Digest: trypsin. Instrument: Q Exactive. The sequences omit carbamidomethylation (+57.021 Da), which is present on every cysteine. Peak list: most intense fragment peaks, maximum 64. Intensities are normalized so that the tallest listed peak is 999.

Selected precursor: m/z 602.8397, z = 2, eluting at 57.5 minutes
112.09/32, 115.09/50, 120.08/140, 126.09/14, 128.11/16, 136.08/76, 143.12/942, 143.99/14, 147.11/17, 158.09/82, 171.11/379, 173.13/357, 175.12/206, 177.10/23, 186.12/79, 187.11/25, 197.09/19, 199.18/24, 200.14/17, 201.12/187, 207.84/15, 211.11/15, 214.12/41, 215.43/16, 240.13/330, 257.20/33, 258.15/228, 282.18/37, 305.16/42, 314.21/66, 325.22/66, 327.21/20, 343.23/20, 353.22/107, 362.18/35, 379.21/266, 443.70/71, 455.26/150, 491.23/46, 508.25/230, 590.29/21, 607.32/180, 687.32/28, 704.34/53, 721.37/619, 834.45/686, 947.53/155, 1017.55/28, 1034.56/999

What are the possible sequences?
AVSLLNVEGFR (confidence 99%)

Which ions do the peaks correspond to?
1034.56 (y9) | 143.12 (a2) | 834.45 (y7) | 721.37 (y6) | 171.11 (b2) | 173.13 (internal-SL-28) | 240.13 (b3-18) | 379.21 (y3) | 508.25 (y4) | 258.15 (b3) | 175.12 (y1) | 201.12 (internal-SL) | 607.32 (y5) | 947.53 (y8) | 120.08 (F immonium) | 353.22 (b4-18) | 158.09 (y1-17) | 186.12 (internal-NV-28) | 314.21 (internal-SLL) | 704.34 (y6-17) | 491.23 (y4-17) | 305.16 (y2-17) | 214.12 (internal-NV) | 362.18 (y3-17) | 112.09 (R-17 immonium) | 187.11 (internal-VS) | 590.29 (y5-17) | 327.21 (internal-LNV)

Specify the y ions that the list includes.
y1, y3, y4, y5, y6, y7, y8 and y9.

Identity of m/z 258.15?
The peak at m/z 258.15 belongs to b3, i.e. the first 3 residues (AVS), charge 1+.

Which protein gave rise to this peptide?
AbgT transporter (HMPREF9195_01806, A0AA87NP02, Treponema medium), residues 66 to 76.